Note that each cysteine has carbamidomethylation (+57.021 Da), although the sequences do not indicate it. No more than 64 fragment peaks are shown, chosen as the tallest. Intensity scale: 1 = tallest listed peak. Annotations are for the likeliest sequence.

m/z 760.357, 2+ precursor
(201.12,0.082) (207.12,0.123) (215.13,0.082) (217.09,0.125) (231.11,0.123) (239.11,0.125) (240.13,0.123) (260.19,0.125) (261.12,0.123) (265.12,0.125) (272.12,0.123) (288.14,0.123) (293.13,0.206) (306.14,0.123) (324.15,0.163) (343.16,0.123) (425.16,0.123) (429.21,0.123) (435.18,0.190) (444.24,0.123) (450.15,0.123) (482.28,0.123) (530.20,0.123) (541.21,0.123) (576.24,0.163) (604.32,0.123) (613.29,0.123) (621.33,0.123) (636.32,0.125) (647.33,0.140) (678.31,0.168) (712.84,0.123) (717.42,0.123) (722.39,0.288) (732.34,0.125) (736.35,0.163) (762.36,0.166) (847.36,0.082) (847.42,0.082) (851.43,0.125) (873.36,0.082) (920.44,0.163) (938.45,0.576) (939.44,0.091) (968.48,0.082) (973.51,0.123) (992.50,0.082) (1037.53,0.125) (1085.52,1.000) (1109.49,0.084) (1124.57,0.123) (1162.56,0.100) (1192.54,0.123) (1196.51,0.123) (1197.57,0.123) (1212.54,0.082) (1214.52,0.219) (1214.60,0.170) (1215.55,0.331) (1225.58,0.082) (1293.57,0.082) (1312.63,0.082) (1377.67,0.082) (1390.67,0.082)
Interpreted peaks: 621.33 = y5 | 722.39 = y6 | 851.43 = y7 | 938.45 = y8 | 1085.52 = y9 | 306.14 = b3 | 920.44 = y8-H2O
ID: AAYEFSETETMLK 99%
Mods: none; Elemental formula: C67H102N14O24S; Monoisotopic mass: 1518.6912 Da; Bond coverage: 6 of 12; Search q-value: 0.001; Neutral mass: 1518.699 Da; Order not shown by the fragments: A1-Y3, E9-K13

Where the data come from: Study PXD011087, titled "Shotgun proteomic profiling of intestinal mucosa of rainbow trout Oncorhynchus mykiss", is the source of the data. Origin (species): Oncorhynchus mykiss. Posterior intestinal mucosa scraped, pooled from 3 fish, lysed in urea/thiourea/CHAPS buffer, FASP digestion with trypsin/Lys-C, iRT peptides spiked; microflow C18 LC on TripleTOF 5600+, information-dependent acquisition (Top-40) for library, SWATH for quantification. Experimental condition: material: posterior intestinal mucosa; treatment: Yersinia ruckeri biotype 2 (A7959-11) bath exposure; time: 3 days post exposure; extract: FASP tryptic digest. enzyme=trypsin. Acquisition was done on TripleTOF 5600.